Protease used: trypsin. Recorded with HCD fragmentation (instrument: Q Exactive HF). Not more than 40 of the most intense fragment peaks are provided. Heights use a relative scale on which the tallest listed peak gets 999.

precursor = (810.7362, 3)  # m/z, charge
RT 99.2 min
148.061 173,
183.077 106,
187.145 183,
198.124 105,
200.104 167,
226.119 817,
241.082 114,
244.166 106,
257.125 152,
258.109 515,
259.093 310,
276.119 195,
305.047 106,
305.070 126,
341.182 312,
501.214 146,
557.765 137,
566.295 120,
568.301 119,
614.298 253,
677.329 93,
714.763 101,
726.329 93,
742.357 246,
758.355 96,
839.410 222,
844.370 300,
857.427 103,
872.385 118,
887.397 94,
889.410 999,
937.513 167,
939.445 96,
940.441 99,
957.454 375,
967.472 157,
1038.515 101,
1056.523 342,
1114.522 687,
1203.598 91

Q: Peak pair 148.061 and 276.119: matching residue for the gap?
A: It works out to 128.058, which fits glutamine (Q) (residue mass 128.059).

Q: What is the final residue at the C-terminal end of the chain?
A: E, glutamate.

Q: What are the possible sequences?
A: AQGLTEEDIVFLPQPDKC[+57.0215]IQE
Match confidence: very strong, 99%
Other candidates: n/a

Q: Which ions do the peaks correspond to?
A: 148.061 y1+, 276.119 y2+, 677.329 y5+, 889.410 y7+, 1114.522 y9+, 557.765 y9++, 200.104 b2+, 257.125 b3+, 844.370 b8+, 957.454 b9+, 1056.523 b10+, 1203.598 b11+, 258.109 y2-H2O+, 259.093 y2-NH3+, 872.385 y7-NH3+, 183.077 b2-NH3+, 939.445 b9-H2O+, 1038.515 b10-H2O+, 198.124 int. PQ-CO, 226.119 int. PQ, 341.182 int. PDK, 501.214 int. PDKC[+57.0215], 566.295 int. PQPDK, 614.298 int. PDKC[+57.0215]I, 726.329 int. PQPDKC[+57.0215], 742.357 int. PDKC[+57.0215]IQ, 940.441 b9-H2O+ isotope

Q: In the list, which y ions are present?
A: y1, y2, y5, y7 and y9.

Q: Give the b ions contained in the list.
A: b2, b3, b8, b9, b10 and b11.

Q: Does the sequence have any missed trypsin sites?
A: 1 altogether: after K17.

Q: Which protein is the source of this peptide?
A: Prostaglandin-H2 D-isomerase (Ptgds, O09114), residues 169 to 189.